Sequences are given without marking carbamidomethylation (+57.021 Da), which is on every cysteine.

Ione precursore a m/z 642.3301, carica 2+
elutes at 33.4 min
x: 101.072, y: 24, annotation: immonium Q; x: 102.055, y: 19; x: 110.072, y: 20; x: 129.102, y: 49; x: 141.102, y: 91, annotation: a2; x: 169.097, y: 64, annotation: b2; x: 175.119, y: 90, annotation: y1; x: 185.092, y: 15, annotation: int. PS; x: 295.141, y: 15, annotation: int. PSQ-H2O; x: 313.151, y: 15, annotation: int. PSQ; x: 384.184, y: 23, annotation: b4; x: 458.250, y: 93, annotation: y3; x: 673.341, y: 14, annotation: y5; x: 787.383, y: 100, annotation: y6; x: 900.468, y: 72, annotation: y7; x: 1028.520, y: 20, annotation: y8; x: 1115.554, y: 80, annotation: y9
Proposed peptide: APSQLNSQPWR (firm)
Mods: none | Formula: C56H86N18O17 | Theoretical neutral mass: 1282.6418 Da | Bond coverage: 7 of 10 | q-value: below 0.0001 | Observed mass: 1282.646 Da | Stretches of unproven order: A1-P2, S7-Q8, P9-W10

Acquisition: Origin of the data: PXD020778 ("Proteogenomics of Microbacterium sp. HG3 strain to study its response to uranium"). Sample species: Microbacterium sp. Proteins were digested with trypsin. The mass spectrometer used for acquisition was Q Exactive HF.